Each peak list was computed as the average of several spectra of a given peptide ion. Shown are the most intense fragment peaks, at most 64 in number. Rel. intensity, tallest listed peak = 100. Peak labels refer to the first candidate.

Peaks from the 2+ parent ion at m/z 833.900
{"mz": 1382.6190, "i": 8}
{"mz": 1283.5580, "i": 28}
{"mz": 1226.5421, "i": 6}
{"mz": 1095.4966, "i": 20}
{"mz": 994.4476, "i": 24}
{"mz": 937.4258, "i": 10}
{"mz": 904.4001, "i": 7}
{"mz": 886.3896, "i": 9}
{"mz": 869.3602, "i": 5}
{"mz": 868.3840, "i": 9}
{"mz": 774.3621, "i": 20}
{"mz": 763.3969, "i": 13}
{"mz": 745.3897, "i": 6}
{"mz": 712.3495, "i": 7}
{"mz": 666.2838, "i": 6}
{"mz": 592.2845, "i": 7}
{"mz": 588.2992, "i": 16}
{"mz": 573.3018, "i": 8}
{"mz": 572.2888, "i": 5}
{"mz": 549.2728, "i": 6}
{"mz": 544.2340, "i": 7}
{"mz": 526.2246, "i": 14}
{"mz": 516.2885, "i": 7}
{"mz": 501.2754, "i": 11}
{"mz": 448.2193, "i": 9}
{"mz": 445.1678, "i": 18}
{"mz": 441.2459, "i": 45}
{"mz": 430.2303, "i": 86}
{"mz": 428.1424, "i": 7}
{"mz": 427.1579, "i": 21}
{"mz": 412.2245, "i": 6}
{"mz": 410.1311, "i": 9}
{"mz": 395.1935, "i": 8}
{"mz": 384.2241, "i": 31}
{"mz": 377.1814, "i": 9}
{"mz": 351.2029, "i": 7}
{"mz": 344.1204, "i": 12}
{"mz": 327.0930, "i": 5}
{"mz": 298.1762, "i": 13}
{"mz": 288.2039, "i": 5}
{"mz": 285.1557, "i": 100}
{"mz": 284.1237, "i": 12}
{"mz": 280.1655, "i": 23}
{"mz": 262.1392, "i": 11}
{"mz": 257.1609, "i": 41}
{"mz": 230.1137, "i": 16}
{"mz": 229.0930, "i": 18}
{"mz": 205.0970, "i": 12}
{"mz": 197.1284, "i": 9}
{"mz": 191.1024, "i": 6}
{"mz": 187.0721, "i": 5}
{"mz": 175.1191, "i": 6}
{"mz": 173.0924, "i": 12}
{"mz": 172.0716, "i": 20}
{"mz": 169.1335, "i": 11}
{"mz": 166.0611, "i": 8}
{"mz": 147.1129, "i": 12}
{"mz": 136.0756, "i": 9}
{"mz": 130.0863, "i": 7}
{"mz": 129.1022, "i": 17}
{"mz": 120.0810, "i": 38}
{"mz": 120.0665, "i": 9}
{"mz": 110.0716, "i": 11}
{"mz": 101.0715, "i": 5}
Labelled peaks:
- 120.07: y(1)
- 120.08: imm. F
- 173.09: y(2)-H2O
- 191.10: y(2)
- 229.09: b(2)
- 230.11: y(3)-H2O
- 280.17: int(PVT-H2O)
- 298.18: int(PVT)
- 327.09: b(3)-NH3
- 344.12: b(3)
- 377.18: y(4)-H2O
- 395.19: y(4)
- 427.16: b(4)-H2O
- 428.14: b(4)-NH3
- 445.17: b(4)
- 448.22: y(5)-H2O
- 516.29: int(PVTAF)
- 526.22: b(5)-H2O
- 544.23: b(5)
- 573.30: int(PVTAFG)
- 745.39: y(8)-H2O
- 763.40: y(8)
- 886.39: b(9)-H2O
- 904.40: b(9)
Candidate peptides:
* NNDTVTTSAPVTAFGAT | confident
Mods: none | Chemical formula: C70H111N19O28 | Monoisotopic mass: 1665.7846 Da | Bonds covered: 8 of 16 | Protein's organism: Escherichia coli | Residues the ladder does not order: T6-A9, P10-A13, F14-G15

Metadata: The analysed material came from Escherichia coli. Fragmented by HCD.